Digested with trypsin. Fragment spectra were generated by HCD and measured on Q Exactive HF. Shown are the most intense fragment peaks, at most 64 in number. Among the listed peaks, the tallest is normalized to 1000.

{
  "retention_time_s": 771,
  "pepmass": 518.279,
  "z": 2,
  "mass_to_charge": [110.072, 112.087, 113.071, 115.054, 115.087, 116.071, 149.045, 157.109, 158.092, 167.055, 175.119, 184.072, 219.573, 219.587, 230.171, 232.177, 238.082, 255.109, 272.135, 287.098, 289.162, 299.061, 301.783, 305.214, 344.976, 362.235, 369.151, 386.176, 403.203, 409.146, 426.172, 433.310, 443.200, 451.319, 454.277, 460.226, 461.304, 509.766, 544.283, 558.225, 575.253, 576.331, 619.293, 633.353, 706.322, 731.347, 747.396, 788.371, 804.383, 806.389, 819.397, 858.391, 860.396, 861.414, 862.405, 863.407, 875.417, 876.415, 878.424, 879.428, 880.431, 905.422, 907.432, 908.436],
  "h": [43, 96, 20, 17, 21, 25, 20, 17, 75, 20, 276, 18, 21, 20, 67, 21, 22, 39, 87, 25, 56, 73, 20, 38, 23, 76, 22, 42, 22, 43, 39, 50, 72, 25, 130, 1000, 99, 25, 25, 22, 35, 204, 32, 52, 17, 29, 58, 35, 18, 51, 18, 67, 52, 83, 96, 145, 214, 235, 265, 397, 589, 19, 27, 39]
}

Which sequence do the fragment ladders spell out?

Taking the precursor at m/z 518.279 with its charge of 2+, we get a neutral mass of 1034.543 Da.

y-ion ladder, read starting at the C-terminus, from H2O plus a proton (19.018):
y1 175.119: +156.101 = R
y2 289.162: +114.043 = N
y3 403.203: +114.041 = N
y4 460.226: +57.023 = G
y5 575.253: +115.027 = D
MH+ - last y ion: 460.30 = a gap (could be R, or G + V, after taking off the terminal +304.21, in either order)

The b ions, taken from the N-terminus, build up from a proton (1.007):
b1 362.235: +361.228 = G with the terminal +304.21
b2 461.304: +99.069 = V
b3 576.331: +115.027 = D
b4 633.353: +57.022 = G
b5 747.396: +114.043 = N
How far from the last b ion to MH+ minus water? 270.14 = a gap (could be N + R, in either order)

The matched peptide reads [TMTpro]-GVDGNNR and has a calculated mass of 1034.543 Da.

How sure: 0.99
Fragment assignments:
* 112.09 = immonium R-17
* 157.11 = y1-18
* 158.09 = y1-17
* 175.12 = y1
* 272.14 = y2-17
* 287.10 = internal-DGN
* 289.16 = y2
* 305.21 = tag ion
* 362.24 = b1
* 386.18 = y3-17
* 403.20 = y3
* 433.31 = a2
* 443.20 = y4-17
* 460.23 = y4
* 461.30 = b2
* 509.77 = precursor-17^2
* 558.23 = y5-17
* 575.25 = y5
* 576.33 = b3
* 633.35 = b4
* 747.40 = b5